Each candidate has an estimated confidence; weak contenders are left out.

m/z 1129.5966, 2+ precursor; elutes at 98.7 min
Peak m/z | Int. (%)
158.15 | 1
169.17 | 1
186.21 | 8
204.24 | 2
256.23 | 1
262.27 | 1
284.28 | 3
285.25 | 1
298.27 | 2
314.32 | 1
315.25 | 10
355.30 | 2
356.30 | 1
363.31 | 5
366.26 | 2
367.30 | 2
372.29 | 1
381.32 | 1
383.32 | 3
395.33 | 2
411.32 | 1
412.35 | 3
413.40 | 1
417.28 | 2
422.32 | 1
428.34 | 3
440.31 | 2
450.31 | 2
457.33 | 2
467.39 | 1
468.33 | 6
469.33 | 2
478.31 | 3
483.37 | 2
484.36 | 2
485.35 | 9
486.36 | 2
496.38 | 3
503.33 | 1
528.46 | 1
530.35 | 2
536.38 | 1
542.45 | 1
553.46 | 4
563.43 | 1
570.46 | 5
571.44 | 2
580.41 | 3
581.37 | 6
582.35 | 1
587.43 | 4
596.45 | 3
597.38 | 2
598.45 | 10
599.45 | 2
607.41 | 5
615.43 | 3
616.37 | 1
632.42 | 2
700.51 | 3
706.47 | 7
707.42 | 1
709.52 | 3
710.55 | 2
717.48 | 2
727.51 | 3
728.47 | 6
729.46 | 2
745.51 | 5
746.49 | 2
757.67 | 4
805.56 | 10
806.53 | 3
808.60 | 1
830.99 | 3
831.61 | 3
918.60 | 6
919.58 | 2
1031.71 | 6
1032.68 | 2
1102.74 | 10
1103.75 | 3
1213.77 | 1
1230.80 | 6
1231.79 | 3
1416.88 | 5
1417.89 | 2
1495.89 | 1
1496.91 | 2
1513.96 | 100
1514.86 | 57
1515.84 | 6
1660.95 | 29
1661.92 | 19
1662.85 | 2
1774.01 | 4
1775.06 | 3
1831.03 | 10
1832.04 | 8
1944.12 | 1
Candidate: NAELGLFPWQALIVVEDTSR
Confidence: 99%
Next best: none in contention
Mods: none
Elemental formula: C103H160N26O31
Calculated mass: 2257.1743 Da
Mass error: +1.9 ppm
Intensity explained: 80%
Bonds covered: 17 of 19
Measured neutral mass: 2257.179 Da
Peak identities:
- y13, 1513.96
- y13 iso1, 1514.86
- y14, 1660.95
- y14 iso1, 1661.92
- y7, 805.56
- b3, 315.25
- y16, 1831.03
- y10, 1102.74
- b6, 598.45
- b5, 485.35
- b2, 186.21
- y16 iso1, 1832.04
- y6, 706.47
- y8, 918.60
- b7-17, 728.47
- b5-17, 468.33
- y9, 1031.71
- b6-17, 581.37
- y11, 1230.80
- y12, 1416.88
- y5, 607.41
- y3, 363.31
- a6, 570.46
- b7, 745.51
- y13(2+), 757.67
- y15, 1774.01
- y10 iso1, 1103.75
- y14(2+), 830.99
- y4, 478.31
- b6-18, 580.41
- b7-18, 727.51
- y11 iso1, 1231.79
- b4, 428.34
- y7 iso1, 806.53
- y15 iso1, 1775.06
- y12 iso1, 1417.89
- a7, 717.48
- b6 iso1, 599.45
- y8 iso1, 919.58
- y13-17, 1496.91
- y9 iso1, 1032.68
- b5 iso1, 486.36
- b5-17 iso1, 469.33
- b7 iso1, 746.49
- b7-17 iso1, 729.46
- y6 iso1, 707.42
- b6-17 iso1, 582.35
- y2, 262.27

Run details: The protease here was trypsin. The instrument in this experiment was Orbitrap Fusion Lumos; ions were fragmented by HCD. MS2 resolution: low (0.5 m/z tolerance).